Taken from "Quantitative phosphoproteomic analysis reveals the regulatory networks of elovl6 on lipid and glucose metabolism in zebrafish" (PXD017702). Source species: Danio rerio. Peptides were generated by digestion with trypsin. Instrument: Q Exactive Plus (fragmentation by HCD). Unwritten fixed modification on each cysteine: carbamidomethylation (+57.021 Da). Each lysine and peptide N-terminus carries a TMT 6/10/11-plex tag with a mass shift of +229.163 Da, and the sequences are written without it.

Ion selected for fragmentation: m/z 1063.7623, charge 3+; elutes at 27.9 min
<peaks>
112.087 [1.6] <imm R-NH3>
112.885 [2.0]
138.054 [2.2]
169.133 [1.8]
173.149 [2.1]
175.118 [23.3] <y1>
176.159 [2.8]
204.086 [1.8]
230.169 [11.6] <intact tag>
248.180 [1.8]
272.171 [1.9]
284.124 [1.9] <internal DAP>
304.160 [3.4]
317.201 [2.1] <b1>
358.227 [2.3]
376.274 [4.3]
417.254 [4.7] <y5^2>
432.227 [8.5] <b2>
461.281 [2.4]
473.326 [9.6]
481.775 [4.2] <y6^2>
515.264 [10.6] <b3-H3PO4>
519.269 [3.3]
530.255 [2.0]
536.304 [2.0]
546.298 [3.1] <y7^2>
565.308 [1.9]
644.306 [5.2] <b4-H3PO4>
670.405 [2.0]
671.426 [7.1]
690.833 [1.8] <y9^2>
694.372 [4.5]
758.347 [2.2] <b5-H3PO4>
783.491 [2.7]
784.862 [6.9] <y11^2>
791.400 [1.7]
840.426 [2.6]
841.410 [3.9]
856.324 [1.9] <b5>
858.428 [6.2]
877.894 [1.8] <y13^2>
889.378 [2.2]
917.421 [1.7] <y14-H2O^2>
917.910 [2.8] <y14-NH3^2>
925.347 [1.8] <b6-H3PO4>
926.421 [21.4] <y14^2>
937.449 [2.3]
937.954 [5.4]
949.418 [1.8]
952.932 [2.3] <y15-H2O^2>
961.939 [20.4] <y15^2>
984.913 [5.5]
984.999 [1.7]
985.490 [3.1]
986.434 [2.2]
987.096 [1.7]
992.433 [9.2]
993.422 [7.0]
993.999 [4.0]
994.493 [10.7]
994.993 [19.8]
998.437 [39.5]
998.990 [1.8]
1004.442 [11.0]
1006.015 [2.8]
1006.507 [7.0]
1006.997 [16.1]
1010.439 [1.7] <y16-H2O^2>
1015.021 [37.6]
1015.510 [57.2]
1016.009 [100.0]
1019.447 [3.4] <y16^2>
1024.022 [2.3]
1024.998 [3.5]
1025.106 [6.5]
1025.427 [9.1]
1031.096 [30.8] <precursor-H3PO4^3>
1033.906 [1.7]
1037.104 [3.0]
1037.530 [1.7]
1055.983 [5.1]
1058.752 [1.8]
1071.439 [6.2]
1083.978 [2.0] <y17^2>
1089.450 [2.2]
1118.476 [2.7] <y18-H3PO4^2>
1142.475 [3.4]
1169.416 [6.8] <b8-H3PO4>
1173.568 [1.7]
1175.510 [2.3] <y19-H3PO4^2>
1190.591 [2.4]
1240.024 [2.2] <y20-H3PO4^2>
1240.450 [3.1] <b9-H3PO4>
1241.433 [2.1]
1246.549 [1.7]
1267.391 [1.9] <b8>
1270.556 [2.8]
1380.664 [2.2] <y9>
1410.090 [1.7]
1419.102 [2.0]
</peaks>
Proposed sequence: SDT(+79.97)ENS(+79.97)EDAPGEGMCEEESVKDR, confident
PTMs: phosphorylation on T3 and phosphorylation on S6
Calculated monoisotopic mass: 3188.2606 Da
Precursor error: +1.4 ppm
Bond coverage: 14 of 22
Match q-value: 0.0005
Measured neutral mass: 3188.265 Da